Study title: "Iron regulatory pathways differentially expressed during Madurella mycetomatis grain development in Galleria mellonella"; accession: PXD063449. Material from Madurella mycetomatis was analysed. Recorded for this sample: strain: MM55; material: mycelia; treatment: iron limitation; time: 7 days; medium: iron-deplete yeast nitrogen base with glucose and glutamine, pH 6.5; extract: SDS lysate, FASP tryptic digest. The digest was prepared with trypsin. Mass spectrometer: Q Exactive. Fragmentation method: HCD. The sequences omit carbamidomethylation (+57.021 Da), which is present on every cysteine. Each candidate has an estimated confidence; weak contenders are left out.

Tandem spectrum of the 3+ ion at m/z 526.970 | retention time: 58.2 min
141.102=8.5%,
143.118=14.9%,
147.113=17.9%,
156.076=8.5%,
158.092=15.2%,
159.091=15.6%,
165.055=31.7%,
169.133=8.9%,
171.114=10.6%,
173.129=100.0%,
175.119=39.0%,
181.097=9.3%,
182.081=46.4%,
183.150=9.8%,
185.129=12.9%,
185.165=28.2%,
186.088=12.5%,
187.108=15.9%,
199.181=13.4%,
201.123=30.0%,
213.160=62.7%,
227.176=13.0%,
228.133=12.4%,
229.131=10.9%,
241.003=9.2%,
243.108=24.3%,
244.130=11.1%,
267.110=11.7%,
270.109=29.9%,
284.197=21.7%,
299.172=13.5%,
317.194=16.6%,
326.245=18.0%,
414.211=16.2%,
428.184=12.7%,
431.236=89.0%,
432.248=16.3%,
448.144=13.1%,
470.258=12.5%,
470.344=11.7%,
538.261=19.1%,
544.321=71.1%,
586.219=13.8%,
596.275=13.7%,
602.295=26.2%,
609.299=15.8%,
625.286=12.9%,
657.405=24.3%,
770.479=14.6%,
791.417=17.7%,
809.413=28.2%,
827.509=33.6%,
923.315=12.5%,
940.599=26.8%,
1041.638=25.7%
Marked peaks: {"175.119": "y1", "317.194": "y3", "431.236": "y4", "544.321": "y5", "657.405": "y6", "770.479": "y7", "827.509": "y8", "940.599": "y9", "1041.638": "y10", "201.123": "b2", "538.261": "b5", "809.413": "b8", "158.092": "y1-17", "229.131": "y2-17", "414.211": "y4-17", "173.129": "a2", "143.118": "int VA-28", "171.114": "int VA", "186.088": "int NA", "199.181": "int LL-28", "227.176": "int LL", "228.133": "int LN", "267.110": "int EH", "284.197": "int LGL", "299.172": "int LNA"}
Peptide matches:
#1 TVAEHTLGLLLNAAR, probability 0.99
Formula: C69H119N21O21
Monoisotopic mass: 1577.8889 Da
Cleavages seen: 10 of 14
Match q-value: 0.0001
From protein: D-2-hydroxyacid dehydrogenase (MMYC01_200854, A0A175WFV9)
Location: 99-113